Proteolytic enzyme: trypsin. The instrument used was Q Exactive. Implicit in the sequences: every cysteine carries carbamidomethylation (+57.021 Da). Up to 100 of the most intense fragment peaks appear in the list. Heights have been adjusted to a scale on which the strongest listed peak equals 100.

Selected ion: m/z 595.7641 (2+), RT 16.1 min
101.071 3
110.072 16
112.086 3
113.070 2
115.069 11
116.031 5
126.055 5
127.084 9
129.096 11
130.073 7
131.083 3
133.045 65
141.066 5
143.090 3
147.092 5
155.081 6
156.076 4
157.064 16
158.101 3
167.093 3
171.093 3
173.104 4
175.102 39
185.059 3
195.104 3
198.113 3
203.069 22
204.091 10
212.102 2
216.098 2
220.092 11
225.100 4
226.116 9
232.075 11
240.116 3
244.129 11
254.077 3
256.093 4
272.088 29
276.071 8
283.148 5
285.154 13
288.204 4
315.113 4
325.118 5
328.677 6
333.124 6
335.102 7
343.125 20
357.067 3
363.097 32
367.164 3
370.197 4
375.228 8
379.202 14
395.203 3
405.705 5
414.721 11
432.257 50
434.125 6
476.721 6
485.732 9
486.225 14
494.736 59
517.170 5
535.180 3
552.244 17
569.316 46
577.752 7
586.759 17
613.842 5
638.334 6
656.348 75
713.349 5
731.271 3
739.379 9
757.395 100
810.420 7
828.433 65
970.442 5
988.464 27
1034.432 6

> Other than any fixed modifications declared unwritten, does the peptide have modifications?
No modifications to list.

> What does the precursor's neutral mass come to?
1189.514 Da, calculated as (m/z − 1.00728) × 2.

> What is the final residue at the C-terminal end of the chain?
Arginine, R.

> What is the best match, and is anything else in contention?
SDCATSHGSLR
Confidence: firm

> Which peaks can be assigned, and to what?
288.204,y2+
432.257,y4+
569.316,y5+
656.348,y6+
328.677,y6++
757.395,y7+
379.202,y7++
828.433,y8+
414.721,y8++
988.464,y9+
494.736,y9++
552.244,y10++
203.069,b2+
363.097,b3+
535.180,b5+
638.334,y6-H2O+
739.379,y7-H2O+
370.197,y7-H2O++
810.420,y8-H2O+
485.732,y9-H2O++
486.225,y9-NH3++
517.170,b5-H2O+
335.102,a3+
586.759,prec-H2O++
225.100,int SH
232.075,int CA
315.113,int CAT-H2O
333.124,int CAT
395.203,int HGSL
110.072,H immonium
112.086,R-NH3 immonium
133.045,C(cam) immonium

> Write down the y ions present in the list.
y2, y4, y5, y6, y7, y8, y9 and y10.

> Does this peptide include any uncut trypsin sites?
No missed sites.